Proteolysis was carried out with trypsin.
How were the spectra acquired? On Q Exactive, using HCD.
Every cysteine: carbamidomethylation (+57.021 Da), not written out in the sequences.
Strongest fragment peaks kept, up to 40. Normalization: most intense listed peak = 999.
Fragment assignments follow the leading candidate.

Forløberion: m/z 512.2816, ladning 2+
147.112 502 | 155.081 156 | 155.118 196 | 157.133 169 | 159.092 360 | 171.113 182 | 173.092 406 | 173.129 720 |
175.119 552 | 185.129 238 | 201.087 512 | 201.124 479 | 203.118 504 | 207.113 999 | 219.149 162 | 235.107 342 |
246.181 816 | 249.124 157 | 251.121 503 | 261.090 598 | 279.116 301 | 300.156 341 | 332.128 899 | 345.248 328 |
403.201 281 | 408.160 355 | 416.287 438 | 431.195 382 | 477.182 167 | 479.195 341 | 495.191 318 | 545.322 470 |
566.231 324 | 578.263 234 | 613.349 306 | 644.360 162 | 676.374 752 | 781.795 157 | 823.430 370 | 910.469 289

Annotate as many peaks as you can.
147.112 is y1 | 246.181 is y2 | 345.248 is y3 | 416.287 is y4 | 545.322 is y5 | 676.374 is y6 | 823.430 is y7 | 910.469 is y8 | 201.124 is b2 | 173.129 is a2 | 300.156 is int. EAV | 332.128 is int. MEA | 408.160 is int. FME | 431.195 is int. MEAV | 479.195 is int. FMEA | 495.191 is int. SFME

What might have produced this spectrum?
LSFMEAVVK
Match confidence: very high, 99%

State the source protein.
PCI domain-containing protein (MMYC01_203993, A0A175W5Q3), residues 95 to 103.

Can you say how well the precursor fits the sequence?
With a calculated m/z of 512.2808, the error comes to +1.6 ppm.

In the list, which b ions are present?
b2.